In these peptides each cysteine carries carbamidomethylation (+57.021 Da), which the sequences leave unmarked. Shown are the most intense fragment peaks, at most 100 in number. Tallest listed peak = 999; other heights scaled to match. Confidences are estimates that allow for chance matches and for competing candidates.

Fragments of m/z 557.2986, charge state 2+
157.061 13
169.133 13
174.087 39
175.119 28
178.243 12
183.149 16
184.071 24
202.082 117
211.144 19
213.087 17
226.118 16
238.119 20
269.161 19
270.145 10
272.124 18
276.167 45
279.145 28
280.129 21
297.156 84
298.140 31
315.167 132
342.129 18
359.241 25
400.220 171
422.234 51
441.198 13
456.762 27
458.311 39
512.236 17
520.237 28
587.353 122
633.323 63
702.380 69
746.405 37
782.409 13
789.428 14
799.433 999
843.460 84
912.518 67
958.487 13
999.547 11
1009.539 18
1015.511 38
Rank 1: NSLPDEVAIR - 0.99
Formula: C47H80N14O17
Monoisotopic mass: 1112.5826 Da
Mass error: +0.1 ppm
Organism: Caenorhabditis elegans
Fragment assignments:
174.087: a2
175.119: y1
183.149: LP-CO internal
184.071: b2-H2O
202.082: b2
211.144: LP internal
213.087: PD internal
297.156: b3-H2O
298.140: b3-NH3
315.167: b3
342.129: PDE internal
359.241: y3
400.220: y7++
441.198: PDEV internal
456.762: y8++
458.311: y4
512.236: PDEVA internal
587.353: y5
702.380: y6
782.409: y7-NH3
799.433: y7
912.518: y8
999.547: y9

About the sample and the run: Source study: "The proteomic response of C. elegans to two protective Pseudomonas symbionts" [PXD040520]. Taxon: Caenorhabditis elegans. Recorded for this sample: material: whole body; genotype: wild type; treatment: Escherichia coli OP50 (control); time: 12 h post L4 (young adult); medium: peptone-free medium plates. Proteins were proteolysed with trypsin. Fragmentation by HCD; spectra measured on Orbitrap Fusion Lumos.